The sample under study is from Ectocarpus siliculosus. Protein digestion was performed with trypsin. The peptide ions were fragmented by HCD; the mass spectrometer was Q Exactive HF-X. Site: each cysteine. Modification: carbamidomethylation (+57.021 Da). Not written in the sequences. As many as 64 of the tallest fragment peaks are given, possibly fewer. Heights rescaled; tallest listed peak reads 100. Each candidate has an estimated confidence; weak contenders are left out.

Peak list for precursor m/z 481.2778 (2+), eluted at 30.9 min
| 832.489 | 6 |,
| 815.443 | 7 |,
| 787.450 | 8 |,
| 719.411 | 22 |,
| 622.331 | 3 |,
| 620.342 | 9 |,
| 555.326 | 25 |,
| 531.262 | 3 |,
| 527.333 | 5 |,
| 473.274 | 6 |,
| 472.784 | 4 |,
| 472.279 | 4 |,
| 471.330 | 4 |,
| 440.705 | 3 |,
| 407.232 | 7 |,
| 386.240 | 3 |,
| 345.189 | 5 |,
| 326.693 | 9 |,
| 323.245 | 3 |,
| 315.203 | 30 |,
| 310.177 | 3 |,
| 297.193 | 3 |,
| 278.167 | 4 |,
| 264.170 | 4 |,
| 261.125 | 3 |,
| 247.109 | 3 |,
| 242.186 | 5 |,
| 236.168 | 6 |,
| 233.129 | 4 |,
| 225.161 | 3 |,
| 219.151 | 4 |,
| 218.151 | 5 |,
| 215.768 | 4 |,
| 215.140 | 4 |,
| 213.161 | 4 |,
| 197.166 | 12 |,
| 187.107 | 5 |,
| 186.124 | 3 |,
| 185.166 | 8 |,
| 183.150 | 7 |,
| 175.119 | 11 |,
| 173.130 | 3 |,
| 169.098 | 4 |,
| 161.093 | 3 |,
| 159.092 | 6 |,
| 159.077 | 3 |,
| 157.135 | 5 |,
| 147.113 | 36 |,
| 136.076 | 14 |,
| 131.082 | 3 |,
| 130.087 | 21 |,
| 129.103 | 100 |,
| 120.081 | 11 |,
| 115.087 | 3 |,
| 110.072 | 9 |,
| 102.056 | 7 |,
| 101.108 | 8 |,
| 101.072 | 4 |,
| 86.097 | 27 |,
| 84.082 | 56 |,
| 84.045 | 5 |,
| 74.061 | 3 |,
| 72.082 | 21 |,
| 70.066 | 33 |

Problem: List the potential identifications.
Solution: STRPLPYK
Chance of being right: 98%

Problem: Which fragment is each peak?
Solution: 147.113 y1 | 310.177 y2 | 407.232 y3 | 345.189 b3 | 555.326 b5 | 278.167 b5 2+ | 326.693 b6 2+ | 815.443 b7 | 129.103 y1-H2O | 130.087 y1-NH3 | 161.093 a2 | 527.333 a5 | 787.450 a7 | 70.066 Imm-P | 74.061 Imm-T | 84.082 Imm-K-NH3 | 86.097 Imm-L/I | 101.108 Imm-K | 136.076 Imm-Y
Likely also present: KIVFSAPAK/2 at m/z 480.80, with 218.151 y2 | 242.186 b2 | 315.203 y3 | 386.240 y4 | 473.274 y5 | 620.342 y6 | 719.411 y7